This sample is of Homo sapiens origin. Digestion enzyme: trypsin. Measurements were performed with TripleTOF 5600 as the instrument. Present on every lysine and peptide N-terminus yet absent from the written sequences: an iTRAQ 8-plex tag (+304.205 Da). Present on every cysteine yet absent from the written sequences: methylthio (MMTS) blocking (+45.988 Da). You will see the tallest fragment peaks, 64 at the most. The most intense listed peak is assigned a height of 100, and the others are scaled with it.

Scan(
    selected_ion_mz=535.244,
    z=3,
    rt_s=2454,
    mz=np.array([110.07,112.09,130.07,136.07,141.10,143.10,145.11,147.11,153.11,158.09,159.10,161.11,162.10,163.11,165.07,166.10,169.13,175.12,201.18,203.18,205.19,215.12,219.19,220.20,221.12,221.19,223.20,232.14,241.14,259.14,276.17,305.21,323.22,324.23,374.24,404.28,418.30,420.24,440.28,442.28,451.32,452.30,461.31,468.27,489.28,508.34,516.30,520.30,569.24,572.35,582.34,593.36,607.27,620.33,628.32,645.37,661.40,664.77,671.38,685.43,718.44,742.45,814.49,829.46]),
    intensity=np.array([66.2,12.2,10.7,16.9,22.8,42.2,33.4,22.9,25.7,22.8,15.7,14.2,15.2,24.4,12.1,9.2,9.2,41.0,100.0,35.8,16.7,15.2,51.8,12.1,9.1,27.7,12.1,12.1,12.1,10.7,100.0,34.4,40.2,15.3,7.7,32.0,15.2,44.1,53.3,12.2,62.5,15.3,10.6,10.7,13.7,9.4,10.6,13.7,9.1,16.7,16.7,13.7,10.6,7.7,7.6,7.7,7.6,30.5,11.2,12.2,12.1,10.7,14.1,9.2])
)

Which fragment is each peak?
276.17 = y2; 420.24 = b1; 175.12 = y1; 305.21 = cleaved tag; 664.77 = b8(2+); 158.09 = y1-NH3; 112.09 = imm(R-NH3); 259.14 = y2-NH3; 607.27 = b7(2+); 569.24 = b2

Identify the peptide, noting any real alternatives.
#1 DCMRELDDTR	99%

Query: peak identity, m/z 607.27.
m/z 607.27, ion b7(2+), the first 7 residues (DCMRELD), charge 2+.